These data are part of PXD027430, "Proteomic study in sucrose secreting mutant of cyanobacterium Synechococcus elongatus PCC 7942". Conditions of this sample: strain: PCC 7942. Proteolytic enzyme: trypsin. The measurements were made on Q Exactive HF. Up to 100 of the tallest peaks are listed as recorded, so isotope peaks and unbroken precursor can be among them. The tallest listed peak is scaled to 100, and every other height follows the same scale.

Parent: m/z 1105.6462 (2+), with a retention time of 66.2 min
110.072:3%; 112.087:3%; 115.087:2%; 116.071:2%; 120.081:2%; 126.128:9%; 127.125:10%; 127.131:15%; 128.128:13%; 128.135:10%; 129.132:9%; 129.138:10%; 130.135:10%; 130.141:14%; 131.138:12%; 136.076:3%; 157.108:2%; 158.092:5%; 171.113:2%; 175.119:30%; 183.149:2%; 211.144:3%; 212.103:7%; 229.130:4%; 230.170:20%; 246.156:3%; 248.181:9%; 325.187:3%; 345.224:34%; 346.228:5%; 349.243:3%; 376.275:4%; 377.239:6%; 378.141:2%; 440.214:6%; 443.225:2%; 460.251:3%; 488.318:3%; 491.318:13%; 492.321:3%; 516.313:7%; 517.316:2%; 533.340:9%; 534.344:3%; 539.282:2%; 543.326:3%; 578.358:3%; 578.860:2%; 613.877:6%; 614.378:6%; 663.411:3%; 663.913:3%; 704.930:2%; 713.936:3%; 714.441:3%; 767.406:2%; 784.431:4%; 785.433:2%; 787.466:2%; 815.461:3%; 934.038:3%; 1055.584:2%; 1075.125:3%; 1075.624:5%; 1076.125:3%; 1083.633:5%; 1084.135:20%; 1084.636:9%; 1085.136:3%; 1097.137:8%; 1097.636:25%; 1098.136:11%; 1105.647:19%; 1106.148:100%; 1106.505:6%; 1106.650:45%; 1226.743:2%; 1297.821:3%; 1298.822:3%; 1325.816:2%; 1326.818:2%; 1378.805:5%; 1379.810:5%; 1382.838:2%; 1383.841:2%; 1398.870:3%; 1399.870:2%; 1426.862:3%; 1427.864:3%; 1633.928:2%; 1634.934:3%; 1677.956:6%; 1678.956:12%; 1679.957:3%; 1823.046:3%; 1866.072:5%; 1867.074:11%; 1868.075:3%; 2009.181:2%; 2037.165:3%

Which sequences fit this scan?
[TMT6plex]-FRPTTPILAVTPNIDVAR
Match probability: 99%
Could also be: none

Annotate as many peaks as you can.
- 112.09: imm. R-NH3
- 120.08: imm. F
- 126.13: tag reporter
- 127.13: tag reporter
- 127.13: tag reporter
- 128.13: tag reporter
- 128.14: tag reporter
- 129.13: tag reporter
- 129.14: tag reporter
- 130.14: tag reporter
- 130.14: tag reporter
- 131.14: tag reporter
- 157.11: y1-H2O
- 158.09: y1-NH3
- 171.11: internal AV
- 175.12: y1
- 183.15: internal PI-CO
- 211.14: internal PI
- 212.10: internal PN
- 229.13: y2-NH3
- 230.17: whole tag
- 246.16: y2
- 325.19: internal PNI
- 345.22: y3
- 346.23: y3 iso1
- 349.24: a1
- 377.24: b1
- 440.21: internal PNID
- 443.23: y4-NH3
- 460.25: y4
- 516.31: b2-NH3
- 517.32: b2-NH3 iso1
- 533.34: b2
- 534.34: b2 iso1
- 539.28: internal PNIDV
- 613.88: b9++
- 614.38: b9++ iso1
- 663.41: b10++
- 663.91: b10++ iso1
- 704.93: b11-H2O++
- 713.94: b11++
- 714.44: b11++ iso1
- 767.41: y7-NH3
- 784.43: y7
- 785.43: y7 iso1
- 815.46: b5-NH3
- 1055.58: y10
- 1097.14: p-NH3++
- 1105.65: p++
- 1226.74: b9
- 1297.82: a10
- 1298.82: a10 iso1
- 1325.82: b10
- 1326.82: b10 iso1
- 1378.81: y13
- 1379.81: y13 iso1
- 1398.87: a11
- 1399.87: a11 iso1
- 1426.86: b11
- 1427.86: b11 iso1
- 1677.96: y16
- 1866.07: b15

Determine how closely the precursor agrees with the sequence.
Calculated m/z: 1105.6466; error: -0.3 ppm.